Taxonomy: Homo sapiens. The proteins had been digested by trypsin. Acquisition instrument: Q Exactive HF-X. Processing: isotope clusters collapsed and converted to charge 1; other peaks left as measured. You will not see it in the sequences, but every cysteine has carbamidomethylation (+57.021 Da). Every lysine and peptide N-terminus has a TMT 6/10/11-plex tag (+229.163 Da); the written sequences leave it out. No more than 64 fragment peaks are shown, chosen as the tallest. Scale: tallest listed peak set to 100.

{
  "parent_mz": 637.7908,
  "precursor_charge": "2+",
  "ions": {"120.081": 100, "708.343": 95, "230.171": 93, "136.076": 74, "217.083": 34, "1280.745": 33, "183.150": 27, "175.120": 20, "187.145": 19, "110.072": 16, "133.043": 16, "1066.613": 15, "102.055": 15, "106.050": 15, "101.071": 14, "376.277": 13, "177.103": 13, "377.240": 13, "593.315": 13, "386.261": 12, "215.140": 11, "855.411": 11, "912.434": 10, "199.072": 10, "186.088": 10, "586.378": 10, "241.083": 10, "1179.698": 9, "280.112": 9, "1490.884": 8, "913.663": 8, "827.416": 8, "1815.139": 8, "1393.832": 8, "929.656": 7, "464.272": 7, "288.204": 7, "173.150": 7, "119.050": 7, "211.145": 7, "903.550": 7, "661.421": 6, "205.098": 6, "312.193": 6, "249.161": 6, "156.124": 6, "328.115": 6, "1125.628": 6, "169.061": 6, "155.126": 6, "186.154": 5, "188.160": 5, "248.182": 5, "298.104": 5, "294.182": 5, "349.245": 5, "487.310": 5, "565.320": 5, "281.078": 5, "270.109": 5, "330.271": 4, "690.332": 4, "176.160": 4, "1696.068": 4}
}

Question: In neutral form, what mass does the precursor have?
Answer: Computed: 1273.567 Da. Method: (m/z − 1.00728) × 2.

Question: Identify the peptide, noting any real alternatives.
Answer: FSEDFGQES (firm, 99%)

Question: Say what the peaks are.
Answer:
m/z 120.081: F immonium
m/z 708.343: b4
m/z 230.171: whole tag
m/z 217.083: y2-H2O
m/z 102.055: E immonium
m/z 106.050: y1
m/z 101.071: Q immonium
m/z 377.240: b1
m/z 593.315: b3
m/z 855.411: b5
m/z 912.434: b6
m/z 827.416: a5
m/z 464.272: b2
m/z 349.245: a1
m/z 565.320: a3
m/z 690.332: b4-H2O

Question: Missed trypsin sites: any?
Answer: Zero.